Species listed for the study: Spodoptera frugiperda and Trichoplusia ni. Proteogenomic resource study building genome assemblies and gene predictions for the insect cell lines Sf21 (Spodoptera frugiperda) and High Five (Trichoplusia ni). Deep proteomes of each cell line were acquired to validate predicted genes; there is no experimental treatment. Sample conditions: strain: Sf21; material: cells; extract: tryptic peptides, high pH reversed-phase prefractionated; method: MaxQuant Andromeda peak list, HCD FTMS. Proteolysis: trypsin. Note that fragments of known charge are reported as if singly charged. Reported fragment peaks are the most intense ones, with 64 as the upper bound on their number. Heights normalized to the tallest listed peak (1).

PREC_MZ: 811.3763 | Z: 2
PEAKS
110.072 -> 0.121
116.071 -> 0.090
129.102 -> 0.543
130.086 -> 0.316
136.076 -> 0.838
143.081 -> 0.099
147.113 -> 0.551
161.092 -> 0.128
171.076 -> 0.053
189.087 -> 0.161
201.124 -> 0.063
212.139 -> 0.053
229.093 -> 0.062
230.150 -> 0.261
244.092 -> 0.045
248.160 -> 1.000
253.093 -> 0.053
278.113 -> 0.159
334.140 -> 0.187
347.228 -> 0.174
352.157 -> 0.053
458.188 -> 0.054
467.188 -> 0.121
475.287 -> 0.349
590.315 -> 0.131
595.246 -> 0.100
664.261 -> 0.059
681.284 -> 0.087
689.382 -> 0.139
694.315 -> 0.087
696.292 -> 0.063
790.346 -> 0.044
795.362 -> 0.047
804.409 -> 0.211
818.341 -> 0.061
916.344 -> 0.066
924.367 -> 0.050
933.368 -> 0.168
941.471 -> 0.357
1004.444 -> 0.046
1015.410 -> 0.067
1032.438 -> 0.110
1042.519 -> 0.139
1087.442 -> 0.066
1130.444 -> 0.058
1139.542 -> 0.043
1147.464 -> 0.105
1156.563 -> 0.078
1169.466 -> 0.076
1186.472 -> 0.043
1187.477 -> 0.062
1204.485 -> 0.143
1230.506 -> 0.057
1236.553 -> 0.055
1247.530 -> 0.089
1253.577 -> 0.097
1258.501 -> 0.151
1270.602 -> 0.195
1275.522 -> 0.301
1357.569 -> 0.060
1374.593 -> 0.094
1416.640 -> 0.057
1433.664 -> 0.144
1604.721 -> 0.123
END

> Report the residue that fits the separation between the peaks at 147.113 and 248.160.
The spacing of 101.047 matches threonine (T), whose residue mass is 101.048.

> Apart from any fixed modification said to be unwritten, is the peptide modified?
No, there is none to report.

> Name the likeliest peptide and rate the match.
STYNNTHDVDGAVTK (0.99)

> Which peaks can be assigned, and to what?
H immonium 110.072, y1-H2O+ 129.102, y1-NH3+ 130.086, Y immonium 136.076, y1+ 147.113, a2+ 161.092, b2-H2O+ 171.076, b2+ 189.087, int(VT) 201.124, int(NN) 229.093, y2-H2O+ 230.150, int(DGA) 244.092, y2+ 248.160, int(HD) 253.093, int(YN) 278.113, b3-H2O+ 334.140, y3+ 347.228, b8-H2O++ 458.188, b8++ 467.188, y5+ 475.287, y6+ 590.315, b6-NH3+ 664.261, b6+ 681.284, y7+ 689.382, a7+ 790.346, y8+ 804.409, b7+ 818.341, b8-NH3+ 916.344, b8+ 933.368, y9+ 941.471, a9+ 1004.444, b9-NH3+ 1015.410, b9+ 1032.438, y10+ 1042.519, b10-NH3+ 1130.444, y11-NH3+ 1139.542, b10+ 1147.464, y11+ 1156.563, b11-H2O+ 1186.472, b11-H2O+ iso1 1187.477, b11+ 1204.485, a12+ 1247.530, y12-NH3+ 1253.577, b12-NH3+ 1258.501, y12+ 1270.602, b12+ 1275.522, b13-NH3+ 1357.569, b13+ 1374.593, y13-NH3+ 1416.640, y13+ 1433.664